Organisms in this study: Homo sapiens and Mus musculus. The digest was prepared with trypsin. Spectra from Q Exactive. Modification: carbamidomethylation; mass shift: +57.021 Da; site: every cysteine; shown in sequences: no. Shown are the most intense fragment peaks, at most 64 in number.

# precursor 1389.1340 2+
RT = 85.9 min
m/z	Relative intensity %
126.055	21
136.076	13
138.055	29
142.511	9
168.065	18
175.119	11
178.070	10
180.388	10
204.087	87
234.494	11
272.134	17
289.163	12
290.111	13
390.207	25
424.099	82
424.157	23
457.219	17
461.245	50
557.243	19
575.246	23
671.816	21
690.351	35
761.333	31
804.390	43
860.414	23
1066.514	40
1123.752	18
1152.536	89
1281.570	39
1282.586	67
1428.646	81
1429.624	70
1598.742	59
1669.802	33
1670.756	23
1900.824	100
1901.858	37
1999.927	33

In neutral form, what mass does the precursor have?
2776.253 Da, found by subtracting 1.00728 from the m/z and multiplying the difference by 2.

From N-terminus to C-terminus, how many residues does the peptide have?
Residues: 24.

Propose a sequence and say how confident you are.
GYSLGNWVCAAK[Acetyl]FESNFNTQATNR
Posterior probability: 90%

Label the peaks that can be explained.
175.119 → y1
289.163 → y2
390.207 → y3
461.245 → y4
690.351 → y6
804.390 → y7
1152.536 → y10
1281.570 → y11
1428.646 → y12
1598.742 → y13
1669.802 → y14
1900.824 → y16
1999.927 → y17
272.134 → y2-NH3
290.111 → b3-H2O
575.246 → b6-NH3
761.333 → b7-NH3
457.219 → int(GNWV)
136.076 → immonium Y

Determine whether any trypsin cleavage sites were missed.
Missed cleavages: none.

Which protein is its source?
Lysozyme C (LYZ, P00698, Gallus gallus), residues 40 to 63.

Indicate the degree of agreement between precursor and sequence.
The mass error is -4.6 ppm, as the calculated m/z is 1389.1405.